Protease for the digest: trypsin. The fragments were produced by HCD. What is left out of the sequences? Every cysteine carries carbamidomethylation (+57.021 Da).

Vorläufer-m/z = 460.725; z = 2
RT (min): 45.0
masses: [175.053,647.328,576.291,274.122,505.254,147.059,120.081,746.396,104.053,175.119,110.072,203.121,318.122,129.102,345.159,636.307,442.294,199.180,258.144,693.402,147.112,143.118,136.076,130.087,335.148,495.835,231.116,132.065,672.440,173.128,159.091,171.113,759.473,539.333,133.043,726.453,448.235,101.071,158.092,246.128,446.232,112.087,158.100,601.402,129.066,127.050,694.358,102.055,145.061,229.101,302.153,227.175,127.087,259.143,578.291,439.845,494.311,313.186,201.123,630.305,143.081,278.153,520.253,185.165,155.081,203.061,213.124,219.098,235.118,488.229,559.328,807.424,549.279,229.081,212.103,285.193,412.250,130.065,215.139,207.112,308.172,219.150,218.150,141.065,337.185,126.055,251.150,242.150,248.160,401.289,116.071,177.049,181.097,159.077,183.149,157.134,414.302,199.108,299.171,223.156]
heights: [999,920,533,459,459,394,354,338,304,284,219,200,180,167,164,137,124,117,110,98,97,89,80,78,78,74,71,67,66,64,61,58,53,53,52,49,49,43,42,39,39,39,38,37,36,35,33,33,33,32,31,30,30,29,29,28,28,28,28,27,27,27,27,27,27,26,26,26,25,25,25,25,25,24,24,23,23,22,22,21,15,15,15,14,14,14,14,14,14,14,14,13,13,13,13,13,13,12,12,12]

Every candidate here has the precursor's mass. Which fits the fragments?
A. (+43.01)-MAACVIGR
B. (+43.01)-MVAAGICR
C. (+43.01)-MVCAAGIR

Selected: B, (+43.01)-MVAAGICR.

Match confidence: confident
Peak annotations: 101.071 [internal-AG-CO] | 104.053 [immonium M] | 112.087 [immonium R-NH3] | 129.066 [internal-AG] | 133.043 [immonium C(cam)] | 143.081 [internal-AA] | 143.118 [internal-VA-CO] | 147.059 [a1] | 158.092 [y1-NH3] | 171.113 [internal-VA] | 175.053 [b1] | 175.119 [y1] | 242.150 [internal-VAA] | 246.128 [a2] | 274.122 [b2] | 299.171 [internal-VAAG] | 313.186 [internal-AAGI] | 318.122 [y2-NH3] | 335.148 [y2] | 345.159 [b3] | 448.235 [y3] | 488.229 [y4-NH3] | 505.254 [y4] | 576.291 [y5] | 630.305 [y6-NH3] | 647.328 [y6] | 746.396 [y7]